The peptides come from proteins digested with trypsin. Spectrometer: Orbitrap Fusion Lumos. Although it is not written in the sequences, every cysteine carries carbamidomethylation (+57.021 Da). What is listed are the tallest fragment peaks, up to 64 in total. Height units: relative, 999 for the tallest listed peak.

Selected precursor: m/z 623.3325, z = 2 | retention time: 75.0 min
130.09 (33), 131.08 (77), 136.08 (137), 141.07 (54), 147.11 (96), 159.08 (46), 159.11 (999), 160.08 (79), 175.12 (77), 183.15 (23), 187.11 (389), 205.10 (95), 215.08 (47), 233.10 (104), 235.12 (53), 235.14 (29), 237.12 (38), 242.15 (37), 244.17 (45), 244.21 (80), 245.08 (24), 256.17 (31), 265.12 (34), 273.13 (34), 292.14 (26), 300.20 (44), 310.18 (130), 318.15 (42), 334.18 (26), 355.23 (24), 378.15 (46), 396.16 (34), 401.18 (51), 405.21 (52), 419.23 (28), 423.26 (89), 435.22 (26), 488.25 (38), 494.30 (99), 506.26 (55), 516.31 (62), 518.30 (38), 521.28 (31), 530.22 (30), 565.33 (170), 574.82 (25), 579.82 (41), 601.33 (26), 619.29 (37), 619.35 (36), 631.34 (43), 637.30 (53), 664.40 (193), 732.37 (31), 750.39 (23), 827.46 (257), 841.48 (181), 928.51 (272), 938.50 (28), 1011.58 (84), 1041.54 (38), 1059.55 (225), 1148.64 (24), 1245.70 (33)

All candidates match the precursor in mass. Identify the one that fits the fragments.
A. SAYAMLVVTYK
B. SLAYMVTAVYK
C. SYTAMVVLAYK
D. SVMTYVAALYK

D
Matching b and y ions: 5 for A, 4 for B, 4 for C and 12 for D.

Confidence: high
Annotation:
ion	m/z
y1-17	130.09
imm(Y)	136.08
y1	147.11
a2	159.11
b2	187.11
int(MT-28)	205.10
int(MT-18)	215.08
int(MT)	233.10
int(TY-28)	237.12
int(VAA)	242.15
int(AAL)	256.17
int(TY)	265.12
y2	310.18
b3	318.15
int(YVA)	334.18
int(VAAL)	355.23
int(MTY-18)	378.15
int(MTY)	396.16
b4-18	401.18
int(YVAA)	405.21
int(AALY)	419.23
y3	423.26
int(TYVA)	435.22
y4	494.30
y9-18(2+)	521.28
y5	565.33
y10(2+)	579.82
y6	664.40
y7	827.46
y8	928.51
y9-18	1041.54
y9	1059.55
Likely interfering peptide: GTEDFAPHGIPLDLLDR/3 at m/z 622.65, with b2 159.08, y1 175.12, y4 516.31, y5 631.34, y7 841.48, y9 1011.58, y10 1148.64, y11 1245.70